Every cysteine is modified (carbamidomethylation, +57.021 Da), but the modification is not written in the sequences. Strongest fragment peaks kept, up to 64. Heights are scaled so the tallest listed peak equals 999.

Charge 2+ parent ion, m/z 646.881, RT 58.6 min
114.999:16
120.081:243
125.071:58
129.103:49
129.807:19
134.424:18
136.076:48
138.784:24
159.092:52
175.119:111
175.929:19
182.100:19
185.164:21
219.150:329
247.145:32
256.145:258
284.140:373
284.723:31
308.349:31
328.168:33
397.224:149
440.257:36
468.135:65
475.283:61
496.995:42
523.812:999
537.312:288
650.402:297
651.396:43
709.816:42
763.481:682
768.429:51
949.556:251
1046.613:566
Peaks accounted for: 175.119 y1 +R | 537.312 y4 +SFK | 650.402 y5 +L | 763.481 y6 +L | 949.556 y7 +W | 475.283 y7^2 | 1046.613 y8 +P | 523.812 y8^2 | 247.145 b2 +FV | 219.150 a2 | 256.145 internal PW-28 | 284.140 internal PW | 397.224 internal PWL | 120.081 imm(F) | 159.092 imm(W)
ID: FVPWLLSFKR
Match confidence: almost certain
Monoisotopic mass: 1291.7441 Da | Share of listed intensity explained: 88% | From protein: Tumor necrosis factor ligand superfamily member 13B (TNFSF13B, Q9Y275) | Position in protein: 165-174 | Stretches of unproven order: F1-V2, S7-K9

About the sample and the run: Species: Homo sapiens. Fragmentation by HCD.